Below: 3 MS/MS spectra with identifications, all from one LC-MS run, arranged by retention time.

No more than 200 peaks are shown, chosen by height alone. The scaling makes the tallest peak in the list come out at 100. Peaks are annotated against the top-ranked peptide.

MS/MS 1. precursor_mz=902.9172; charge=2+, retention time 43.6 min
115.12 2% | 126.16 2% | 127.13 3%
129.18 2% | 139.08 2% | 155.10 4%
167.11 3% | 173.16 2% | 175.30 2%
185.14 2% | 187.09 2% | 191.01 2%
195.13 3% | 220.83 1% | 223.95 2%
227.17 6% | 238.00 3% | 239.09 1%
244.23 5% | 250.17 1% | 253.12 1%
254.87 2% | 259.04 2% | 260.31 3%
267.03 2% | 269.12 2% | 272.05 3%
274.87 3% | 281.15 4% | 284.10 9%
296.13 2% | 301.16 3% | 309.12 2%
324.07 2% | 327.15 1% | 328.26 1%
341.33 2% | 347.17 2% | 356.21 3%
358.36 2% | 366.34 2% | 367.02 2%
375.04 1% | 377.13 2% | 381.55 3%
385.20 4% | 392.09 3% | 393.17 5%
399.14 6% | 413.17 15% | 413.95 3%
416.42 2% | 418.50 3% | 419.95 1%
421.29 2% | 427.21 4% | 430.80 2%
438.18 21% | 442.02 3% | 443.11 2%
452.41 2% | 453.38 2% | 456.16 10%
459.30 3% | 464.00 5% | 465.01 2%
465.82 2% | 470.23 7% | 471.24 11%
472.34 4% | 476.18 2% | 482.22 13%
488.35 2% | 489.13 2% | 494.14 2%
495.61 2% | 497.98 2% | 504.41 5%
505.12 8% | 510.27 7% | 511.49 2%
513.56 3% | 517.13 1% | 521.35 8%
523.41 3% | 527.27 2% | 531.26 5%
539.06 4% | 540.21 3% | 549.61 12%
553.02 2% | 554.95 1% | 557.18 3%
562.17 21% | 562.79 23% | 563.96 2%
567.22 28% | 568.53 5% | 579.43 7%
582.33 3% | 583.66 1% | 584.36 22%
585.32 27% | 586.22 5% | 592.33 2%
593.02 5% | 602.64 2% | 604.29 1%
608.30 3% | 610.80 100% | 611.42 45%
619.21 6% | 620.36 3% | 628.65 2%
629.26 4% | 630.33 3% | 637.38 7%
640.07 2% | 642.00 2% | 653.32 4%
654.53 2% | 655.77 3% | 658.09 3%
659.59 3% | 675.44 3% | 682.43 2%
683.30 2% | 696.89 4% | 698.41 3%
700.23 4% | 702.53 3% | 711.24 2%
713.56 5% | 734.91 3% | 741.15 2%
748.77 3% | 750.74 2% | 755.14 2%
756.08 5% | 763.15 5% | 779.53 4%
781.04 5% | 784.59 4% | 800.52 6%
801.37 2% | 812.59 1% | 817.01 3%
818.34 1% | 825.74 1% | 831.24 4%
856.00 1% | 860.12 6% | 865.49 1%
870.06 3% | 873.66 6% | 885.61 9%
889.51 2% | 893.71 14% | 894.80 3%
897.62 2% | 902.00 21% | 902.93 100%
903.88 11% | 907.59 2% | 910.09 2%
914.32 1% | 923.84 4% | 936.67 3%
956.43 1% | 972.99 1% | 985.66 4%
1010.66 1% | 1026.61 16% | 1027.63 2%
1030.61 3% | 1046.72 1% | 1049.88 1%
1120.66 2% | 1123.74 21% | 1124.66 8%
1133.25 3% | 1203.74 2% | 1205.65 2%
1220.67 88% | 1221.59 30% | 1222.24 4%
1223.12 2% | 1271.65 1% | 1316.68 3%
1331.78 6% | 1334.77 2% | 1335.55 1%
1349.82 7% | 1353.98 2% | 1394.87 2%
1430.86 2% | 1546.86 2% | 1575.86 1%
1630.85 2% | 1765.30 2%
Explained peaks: 155.10 -> b2-H2O+, 173.16 -> b2+, 175.30 -> y1+, 309.12 -> b4-H2O+, 438.18 -> b5-H2O+, 456.16 -> b5+, 471.24 -> y4+, 472.34 -> y4+ M+1, 557.18 -> a6+, 562.17 -> y10++, 567.22 -> b6-H2O+, 584.36 -> y5+, 585.32 -> b6+, 586.22 -> b6+ M+1, 610.80 -> y11++, 800.52 -> y7+, 801.37 -> y7+ M+1, 893.71 -> precursor-H2O++, 1026.61 -> y9+, 1027.63 -> y9+ M+1, 1123.74 -> y10+, 1124.66 -> y10+ M+1, 1220.67 -> y11+, 1316.68 -> b13-H2O+, 1331.78 -> y12-H2O+, 1349.82 -> y12+, 1630.85 -> b16+
Best hit: GDGPEEPPPETDLPAQR
How sure: 99%

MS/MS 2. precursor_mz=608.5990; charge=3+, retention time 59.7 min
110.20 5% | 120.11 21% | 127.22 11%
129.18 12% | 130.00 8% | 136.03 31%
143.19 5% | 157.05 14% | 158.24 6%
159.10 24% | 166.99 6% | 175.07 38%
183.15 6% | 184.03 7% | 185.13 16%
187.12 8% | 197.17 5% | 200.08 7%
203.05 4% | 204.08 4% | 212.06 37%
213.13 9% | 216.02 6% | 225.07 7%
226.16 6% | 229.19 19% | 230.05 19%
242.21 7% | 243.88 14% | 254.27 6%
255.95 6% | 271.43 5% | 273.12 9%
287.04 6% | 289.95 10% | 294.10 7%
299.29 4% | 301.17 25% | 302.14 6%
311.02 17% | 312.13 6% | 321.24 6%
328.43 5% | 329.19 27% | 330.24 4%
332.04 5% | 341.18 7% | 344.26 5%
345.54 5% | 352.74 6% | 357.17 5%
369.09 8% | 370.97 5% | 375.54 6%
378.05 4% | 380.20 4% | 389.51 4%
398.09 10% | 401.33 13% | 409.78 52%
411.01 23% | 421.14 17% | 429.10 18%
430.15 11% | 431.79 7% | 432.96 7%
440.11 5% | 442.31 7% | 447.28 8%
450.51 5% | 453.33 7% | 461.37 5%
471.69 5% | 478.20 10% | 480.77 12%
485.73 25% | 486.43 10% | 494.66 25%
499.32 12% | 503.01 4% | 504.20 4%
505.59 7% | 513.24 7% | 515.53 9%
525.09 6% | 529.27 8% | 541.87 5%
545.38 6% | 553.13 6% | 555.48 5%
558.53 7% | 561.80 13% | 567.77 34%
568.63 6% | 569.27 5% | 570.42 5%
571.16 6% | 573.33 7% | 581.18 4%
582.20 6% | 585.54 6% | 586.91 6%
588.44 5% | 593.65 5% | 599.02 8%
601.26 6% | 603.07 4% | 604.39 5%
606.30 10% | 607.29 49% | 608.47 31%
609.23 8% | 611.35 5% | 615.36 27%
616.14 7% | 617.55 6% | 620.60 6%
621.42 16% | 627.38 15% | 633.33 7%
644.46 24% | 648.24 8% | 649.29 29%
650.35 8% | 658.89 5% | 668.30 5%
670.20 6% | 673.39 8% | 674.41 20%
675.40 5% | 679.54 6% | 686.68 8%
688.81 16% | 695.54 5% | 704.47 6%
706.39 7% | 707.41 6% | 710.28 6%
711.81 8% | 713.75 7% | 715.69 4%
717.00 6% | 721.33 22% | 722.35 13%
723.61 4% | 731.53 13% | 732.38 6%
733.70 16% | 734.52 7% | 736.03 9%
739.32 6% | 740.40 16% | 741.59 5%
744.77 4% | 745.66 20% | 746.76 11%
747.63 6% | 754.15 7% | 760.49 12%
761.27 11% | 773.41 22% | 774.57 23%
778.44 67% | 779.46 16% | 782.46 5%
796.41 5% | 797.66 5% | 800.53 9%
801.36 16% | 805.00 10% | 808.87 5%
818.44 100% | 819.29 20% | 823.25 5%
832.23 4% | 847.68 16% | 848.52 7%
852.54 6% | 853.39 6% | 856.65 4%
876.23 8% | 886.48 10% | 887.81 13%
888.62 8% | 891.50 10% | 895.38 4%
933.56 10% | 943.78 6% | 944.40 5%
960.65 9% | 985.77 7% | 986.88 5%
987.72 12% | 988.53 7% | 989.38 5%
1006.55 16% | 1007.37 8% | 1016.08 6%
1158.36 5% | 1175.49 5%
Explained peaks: 136.03 -> Imm-Y, 159.10 -> Imm-W, 175.07 -> y1+, 243.88 -> b4++, 273.12 -> a2+ or y2-NH3+, 301.17 -> b2+, 409.78 -> y6++, 421.14 -> y3+, 649.29 -> b5+, 650.35 -> b5+ M+1, 721.33 -> y5+, 722.35 -> y5+ M+1, 778.44 -> b6+, 779.46 -> b6+ M+1, 801.36 -> y6-NH3+, 818.44 -> y6+, 819.29 -> y6+ M+1, 891.50 -> b7+, 1175.49 -> y9+
Best hit: HYQGYELDPNWMDR
How sure: 99%

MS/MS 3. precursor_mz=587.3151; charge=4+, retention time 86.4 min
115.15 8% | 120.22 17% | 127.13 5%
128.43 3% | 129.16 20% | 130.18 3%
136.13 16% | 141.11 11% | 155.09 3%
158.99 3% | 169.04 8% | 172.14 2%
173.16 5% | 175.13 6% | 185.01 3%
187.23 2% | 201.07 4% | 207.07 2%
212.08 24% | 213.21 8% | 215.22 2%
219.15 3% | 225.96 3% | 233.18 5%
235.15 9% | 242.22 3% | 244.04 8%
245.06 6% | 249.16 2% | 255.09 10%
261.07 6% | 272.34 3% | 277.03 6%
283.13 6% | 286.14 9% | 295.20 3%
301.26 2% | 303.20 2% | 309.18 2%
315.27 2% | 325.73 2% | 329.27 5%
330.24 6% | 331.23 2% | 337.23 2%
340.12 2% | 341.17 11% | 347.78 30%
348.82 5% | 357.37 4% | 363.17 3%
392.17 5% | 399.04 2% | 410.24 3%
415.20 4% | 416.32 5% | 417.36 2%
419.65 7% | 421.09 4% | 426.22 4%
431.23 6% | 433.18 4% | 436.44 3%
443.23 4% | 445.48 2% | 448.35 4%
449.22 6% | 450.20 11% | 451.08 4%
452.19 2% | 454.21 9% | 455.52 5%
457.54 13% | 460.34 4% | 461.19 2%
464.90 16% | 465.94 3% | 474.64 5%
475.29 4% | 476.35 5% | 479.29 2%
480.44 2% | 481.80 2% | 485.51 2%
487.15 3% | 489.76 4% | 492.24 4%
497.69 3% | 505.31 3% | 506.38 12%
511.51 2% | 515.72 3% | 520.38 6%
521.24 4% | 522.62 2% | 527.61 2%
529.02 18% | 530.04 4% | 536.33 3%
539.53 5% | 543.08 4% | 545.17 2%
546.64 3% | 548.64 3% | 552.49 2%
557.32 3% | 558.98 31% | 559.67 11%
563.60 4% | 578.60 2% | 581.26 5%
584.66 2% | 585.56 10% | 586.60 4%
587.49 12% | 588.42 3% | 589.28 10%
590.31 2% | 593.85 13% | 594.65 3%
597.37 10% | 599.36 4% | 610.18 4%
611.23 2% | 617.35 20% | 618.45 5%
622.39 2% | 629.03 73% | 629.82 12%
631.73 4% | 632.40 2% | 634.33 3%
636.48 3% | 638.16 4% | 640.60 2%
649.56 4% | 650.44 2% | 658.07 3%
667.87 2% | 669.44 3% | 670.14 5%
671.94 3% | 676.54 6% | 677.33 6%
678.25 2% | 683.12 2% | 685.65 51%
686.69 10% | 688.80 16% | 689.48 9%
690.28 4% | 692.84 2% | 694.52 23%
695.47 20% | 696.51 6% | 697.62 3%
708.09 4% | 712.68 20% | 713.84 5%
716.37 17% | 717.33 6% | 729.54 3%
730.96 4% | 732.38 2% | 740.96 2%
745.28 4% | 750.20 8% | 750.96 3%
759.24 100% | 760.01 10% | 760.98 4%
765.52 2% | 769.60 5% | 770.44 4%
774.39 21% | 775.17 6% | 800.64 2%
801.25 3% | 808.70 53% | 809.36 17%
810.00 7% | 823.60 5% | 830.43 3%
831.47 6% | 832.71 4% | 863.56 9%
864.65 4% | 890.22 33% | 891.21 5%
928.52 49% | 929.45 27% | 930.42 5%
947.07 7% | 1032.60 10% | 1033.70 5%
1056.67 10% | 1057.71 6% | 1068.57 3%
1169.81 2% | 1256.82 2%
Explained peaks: 115.15 -> b2+, 120.22 -> Imm-F, 136.13 -> Imm-Y, 175.13 -> y1+, 212.08 -> b3+, 255.09 -> a4+, 283.13 -> b4+, 286.14 -> y2-NH3+, 303.20 -> y2+, 340.12 -> b5+, 347.78 -> y5++, 450.20 -> y3+, 451.08 -> y3+ M+1, 457.54 -> y11+++, 464.90 -> y7++, 529.02 -> y8++, 593.85 -> y14+++, 597.37 -> y4+, 629.03 -> y10++, 685.65 -> y11++, 688.80 -> y17+++, 694.52 -> y5+, 712.68 -> y18+++, 759.24 -> y12++, 808.70 -> y13++, 830.43 -> b9+, 831.47 -> y6+, 890.22 -> y14++, 928.52 -> y7+, 929.45 -> y7+ M+1, 1032.60 -> y17++, 1056.67 -> y8+, 1057.71 -> y8+ M+1
Best hit: GGPAGDLYVFLSIKPHPFFQR
How sure: 99%

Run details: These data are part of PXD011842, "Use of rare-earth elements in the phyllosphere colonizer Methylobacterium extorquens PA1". organism=Methylorubrum extorquens PA1. Experimental condition: strain: PA1; material: bacterial cells. The protein sample was treated with trypsin for digestion. Spectra were recorded on Orbitrap Fusion using HCD fragmentation. Low-resolution MS/MS; allow 0.5 m/z on fragment masses.